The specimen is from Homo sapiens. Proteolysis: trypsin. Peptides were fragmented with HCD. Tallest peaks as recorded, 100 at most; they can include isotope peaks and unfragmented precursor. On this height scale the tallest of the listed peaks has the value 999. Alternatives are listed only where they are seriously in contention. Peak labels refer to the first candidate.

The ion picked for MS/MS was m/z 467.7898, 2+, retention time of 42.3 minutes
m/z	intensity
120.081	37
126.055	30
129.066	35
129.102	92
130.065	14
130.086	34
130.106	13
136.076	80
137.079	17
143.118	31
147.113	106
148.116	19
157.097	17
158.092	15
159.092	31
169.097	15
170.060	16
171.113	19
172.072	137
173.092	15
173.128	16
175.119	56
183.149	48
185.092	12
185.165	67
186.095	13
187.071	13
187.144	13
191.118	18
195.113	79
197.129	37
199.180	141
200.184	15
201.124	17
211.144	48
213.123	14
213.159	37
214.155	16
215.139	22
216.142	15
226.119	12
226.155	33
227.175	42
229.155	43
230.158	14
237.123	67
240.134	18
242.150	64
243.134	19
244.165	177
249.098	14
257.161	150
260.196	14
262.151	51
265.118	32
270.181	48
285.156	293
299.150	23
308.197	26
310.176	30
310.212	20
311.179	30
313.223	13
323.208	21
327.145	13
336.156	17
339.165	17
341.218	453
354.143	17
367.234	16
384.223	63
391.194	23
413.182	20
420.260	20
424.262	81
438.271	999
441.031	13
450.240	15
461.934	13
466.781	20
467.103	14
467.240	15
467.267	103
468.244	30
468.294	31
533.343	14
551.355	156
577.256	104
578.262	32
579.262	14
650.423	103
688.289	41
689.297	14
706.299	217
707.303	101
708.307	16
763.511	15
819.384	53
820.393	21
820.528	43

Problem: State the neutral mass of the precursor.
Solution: It is 933.565 Da, since (m/z − 1.00728) × 2 gives that value.

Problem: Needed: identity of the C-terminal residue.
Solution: K (lysine).

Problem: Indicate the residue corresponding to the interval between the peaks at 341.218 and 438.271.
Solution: Peak-to-peak difference 97.053; matches proline (P), residue mass 97.053.

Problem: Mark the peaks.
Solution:
147.113 → y1
244.165 → y2
341.218 → y3
438.271 → y4
551.355 → y5
650.423 → y6
763.511 → y7
820.528 → y8
172.072 → b2
285.156 → b3
384.223 → b4
129.102 → y1-H2O
130.086 → y1-NH3
226.155 → y2-H2O
323.208 → y3-H2O
420.260 → y4-H2O
257.161 → a3
143.118 → int GL-CO
171.113 → int GL
183.149 → int LP-CO
185.165 → int LV-CO
195.113 → int PP
211.144 → int LP
213.159 → int LV
270.181 → int GLV
308.197 → int LPP
310.212 → int VLP
130.106 → y1-H2O isotope
148.116 → y1 isotope

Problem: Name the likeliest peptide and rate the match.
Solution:
#1 (+43.01)-AGLVLPPPK, firm, 99%

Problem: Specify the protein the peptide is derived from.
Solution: V-type proton ATPase 116 kDa subunit a 3 (TCIRG1, Q13488), residues 75 to 83.